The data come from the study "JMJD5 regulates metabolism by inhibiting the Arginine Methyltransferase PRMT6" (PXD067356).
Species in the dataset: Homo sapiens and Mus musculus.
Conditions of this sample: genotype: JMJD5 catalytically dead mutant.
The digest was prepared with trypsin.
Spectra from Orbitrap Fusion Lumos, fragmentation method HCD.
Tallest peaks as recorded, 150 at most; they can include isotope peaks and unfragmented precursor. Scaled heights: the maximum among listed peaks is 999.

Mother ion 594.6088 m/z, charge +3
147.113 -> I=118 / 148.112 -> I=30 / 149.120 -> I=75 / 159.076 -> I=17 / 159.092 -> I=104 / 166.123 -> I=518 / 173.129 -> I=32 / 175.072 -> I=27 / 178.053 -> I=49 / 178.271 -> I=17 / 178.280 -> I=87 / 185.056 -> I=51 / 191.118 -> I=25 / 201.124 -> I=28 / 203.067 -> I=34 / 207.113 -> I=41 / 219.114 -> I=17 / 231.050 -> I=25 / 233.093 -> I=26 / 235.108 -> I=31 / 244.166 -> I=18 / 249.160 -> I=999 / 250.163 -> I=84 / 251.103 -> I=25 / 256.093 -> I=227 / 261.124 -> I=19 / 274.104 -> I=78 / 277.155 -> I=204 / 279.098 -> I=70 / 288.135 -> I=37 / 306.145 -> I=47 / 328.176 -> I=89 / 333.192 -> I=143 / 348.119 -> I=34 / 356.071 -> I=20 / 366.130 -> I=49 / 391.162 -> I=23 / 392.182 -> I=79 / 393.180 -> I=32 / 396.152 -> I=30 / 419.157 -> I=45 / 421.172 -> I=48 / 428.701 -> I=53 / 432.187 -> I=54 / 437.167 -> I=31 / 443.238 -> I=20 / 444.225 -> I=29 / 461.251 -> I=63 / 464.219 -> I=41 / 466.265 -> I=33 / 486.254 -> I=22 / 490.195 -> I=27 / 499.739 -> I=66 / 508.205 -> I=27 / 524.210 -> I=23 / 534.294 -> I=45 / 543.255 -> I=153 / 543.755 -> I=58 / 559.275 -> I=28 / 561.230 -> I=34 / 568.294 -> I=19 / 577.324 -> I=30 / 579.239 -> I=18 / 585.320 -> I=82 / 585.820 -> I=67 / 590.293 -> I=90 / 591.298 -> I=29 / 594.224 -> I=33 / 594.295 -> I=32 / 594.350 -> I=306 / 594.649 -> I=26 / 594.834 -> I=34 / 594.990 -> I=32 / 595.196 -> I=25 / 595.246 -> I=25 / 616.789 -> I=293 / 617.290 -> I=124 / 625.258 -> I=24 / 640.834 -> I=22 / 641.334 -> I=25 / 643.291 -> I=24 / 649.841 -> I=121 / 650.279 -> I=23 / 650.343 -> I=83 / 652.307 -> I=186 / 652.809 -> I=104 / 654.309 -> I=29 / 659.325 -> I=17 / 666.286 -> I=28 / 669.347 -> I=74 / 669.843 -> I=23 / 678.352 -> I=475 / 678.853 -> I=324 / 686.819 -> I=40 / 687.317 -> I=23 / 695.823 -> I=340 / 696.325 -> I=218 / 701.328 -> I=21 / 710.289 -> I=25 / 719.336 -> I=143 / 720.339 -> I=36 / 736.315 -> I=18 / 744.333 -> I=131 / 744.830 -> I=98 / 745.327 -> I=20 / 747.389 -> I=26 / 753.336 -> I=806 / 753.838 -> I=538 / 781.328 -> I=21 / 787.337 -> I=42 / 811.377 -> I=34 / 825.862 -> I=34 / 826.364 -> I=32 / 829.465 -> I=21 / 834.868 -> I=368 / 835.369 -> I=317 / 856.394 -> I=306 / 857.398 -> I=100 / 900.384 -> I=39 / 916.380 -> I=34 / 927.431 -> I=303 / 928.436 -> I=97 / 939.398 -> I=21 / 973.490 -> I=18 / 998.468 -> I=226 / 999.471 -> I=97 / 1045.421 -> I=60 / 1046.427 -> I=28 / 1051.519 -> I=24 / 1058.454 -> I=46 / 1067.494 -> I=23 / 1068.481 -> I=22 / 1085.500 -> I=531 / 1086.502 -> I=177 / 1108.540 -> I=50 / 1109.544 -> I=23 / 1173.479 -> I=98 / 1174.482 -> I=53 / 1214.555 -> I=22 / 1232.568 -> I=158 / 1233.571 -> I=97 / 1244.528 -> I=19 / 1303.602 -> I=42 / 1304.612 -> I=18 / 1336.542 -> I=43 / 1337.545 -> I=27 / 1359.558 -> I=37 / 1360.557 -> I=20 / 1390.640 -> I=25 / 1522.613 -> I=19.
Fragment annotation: 147.113 y1 +K; 333.192 y2 +W; 461.251 y3 +Q; 590.293 y4 +E; 719.336 y5 +E; 856.394 y6 +H; 428.701 y6++; 927.431 y7 +A; 464.219 y7++; 998.468 y8 +A; 499.739 y8++; 1085.500 y9 +S; 543.255 y9++; 1232.568 y10 +F; 616.789 y10++; 1303.602 y11 +A; 652.307 y11++; 1390.640 y12 +S; 695.823 y12++; 753.336 y13++ +D; 834.868 y14++ +Y; 277.155 b2 +LY; 392.182 b3 +D; 443.238 y3-H2O; 444.225 y3-NH3; 701.328 y5-H2O; 1067.494 y9-H2O; 1068.481 y9-NH3; 1214.555 y10-H2O; 686.819 y12-H2O++; 744.333 y13-H2O++; 825.862 y14-H2O++; 249.160 a2; 159.076 int(SA); 175.072 int(DS-CO); 185.056 int(DS-H2O); 191.118 int(AF-CO); 203.067 int(DS); 207.113 int(FS-CO); 219.114 int(AF); 235.108 int(FS); 251.103 int(YD-CO); 256.093 int(DSA-H2O); 274.104 int(DSA); 279.098 int(YD); 288.135 int(SAF-H2O); 306.145 int(SAF); 348.119 int(YDS-H2O); 366.130 int(YDS); 393.180 int(SAFS); 396.152 int(HEE); 421.172 int(DSAF); 437.167 int(YDSA); 524.210 int(HEEQ); 159.092 immonium W; 250.163 a2 isotope; 543.755 y9++ isotope; 591.298 y4 isotope; 617.290 y10++ isotope; 652.809 y11++ isotope; 687.317 y12-H2O++ isotope; 696.325 y12++ isotope; 720.339 y5 isotope; 744.830 y13-H2O++ isotope; 745.327 y13-H2O++ 2nd isotope; 753.838 y13++ isotope; 826.364 y14-H2O++ isotope; 835.369 y14++ isotope; 857.398 y6 isotope; 928.436 y7 isotope; 999.471 y8 isotope; 1086.502 y9 isotope; 1233.571 y10 isotope; 1304.612 y11 isotope
Likeliest peptide: LYDSAFSAAHEEQWK
Reliability: very strong
Other candidates: none
Formula: C81H112N20O26; Calculated mass: 1780.8057 Da; Share of listed intensity explained: 69%; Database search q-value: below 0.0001; From protein: Protein fantom (RPGRIP1L, Q68CZ1); Position in protein: 365-379; Taxon: Homo sapiens